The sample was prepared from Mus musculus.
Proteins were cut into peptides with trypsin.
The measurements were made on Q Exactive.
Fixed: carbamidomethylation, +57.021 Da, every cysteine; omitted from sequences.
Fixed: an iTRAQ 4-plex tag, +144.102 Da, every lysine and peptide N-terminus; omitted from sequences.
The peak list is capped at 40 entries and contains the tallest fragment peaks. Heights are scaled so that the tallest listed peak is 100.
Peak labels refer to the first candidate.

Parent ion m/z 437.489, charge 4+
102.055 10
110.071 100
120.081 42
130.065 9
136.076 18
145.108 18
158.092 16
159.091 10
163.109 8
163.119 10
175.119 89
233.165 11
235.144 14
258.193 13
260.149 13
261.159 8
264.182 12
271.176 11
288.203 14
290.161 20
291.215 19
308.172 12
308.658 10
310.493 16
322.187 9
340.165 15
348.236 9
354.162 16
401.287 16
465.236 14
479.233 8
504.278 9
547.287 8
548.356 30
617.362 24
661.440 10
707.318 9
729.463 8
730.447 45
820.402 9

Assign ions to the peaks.
102.055 (imm(E)) | 110.071 (imm(H)) | 120.081 (imm(F)) | 145.108 (intact tag) | 158.092 (y1-NH3) | 175.119 (y1) | 233.165 (int. IF-CO) | 261.159 (int. IF) | 271.176 (y2-NH3) | 288.203 (y2) | 354.162 (b5^2) | 401.287 (y3) | 479.233 (b7^2) | 547.287 (b4) | 548.356 (y4) | 661.440 (y5) | 707.318 (b5) | 820.402 (b6)

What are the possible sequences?
AHGHCLHEIFLLR
Estimated confidence: 99%